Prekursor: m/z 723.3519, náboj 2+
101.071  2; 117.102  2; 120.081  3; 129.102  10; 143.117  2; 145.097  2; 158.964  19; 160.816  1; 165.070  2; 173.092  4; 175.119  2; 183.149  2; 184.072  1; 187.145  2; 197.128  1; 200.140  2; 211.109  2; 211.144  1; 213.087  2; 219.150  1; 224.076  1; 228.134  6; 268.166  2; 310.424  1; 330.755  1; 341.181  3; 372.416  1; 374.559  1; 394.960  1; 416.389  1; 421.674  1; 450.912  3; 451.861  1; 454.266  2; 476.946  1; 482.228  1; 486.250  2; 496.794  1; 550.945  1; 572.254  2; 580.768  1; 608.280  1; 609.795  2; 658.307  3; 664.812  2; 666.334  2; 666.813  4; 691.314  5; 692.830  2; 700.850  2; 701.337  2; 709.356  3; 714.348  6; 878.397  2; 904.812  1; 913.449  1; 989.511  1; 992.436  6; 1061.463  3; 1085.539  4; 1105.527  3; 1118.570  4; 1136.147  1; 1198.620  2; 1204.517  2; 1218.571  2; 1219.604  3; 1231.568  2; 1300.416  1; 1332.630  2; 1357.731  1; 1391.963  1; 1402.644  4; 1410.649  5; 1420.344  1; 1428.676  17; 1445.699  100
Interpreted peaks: no ion series assigned
Matches: no peptide assigned
Measured neutral mass: 1444.689 Da

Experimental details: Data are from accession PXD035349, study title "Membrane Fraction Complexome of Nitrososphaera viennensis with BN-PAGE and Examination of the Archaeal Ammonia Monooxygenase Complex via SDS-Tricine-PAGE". Material from Nitrososphaera viennensis EN76 was analysed. Sample details: strain: EN76; material: membrane fraction; medium: freshwater medium with ammonium chloride and pyruvate; setting: continuous bioreactor culture; extract: n-dodecyl-beta-D-maltoside solubilised membrane proteins, gel bands. Digestion enzyme: trypsin. The measurements were made on Q Exactive HF. Charge deconvolution was applied to those fragments whose charge was readable.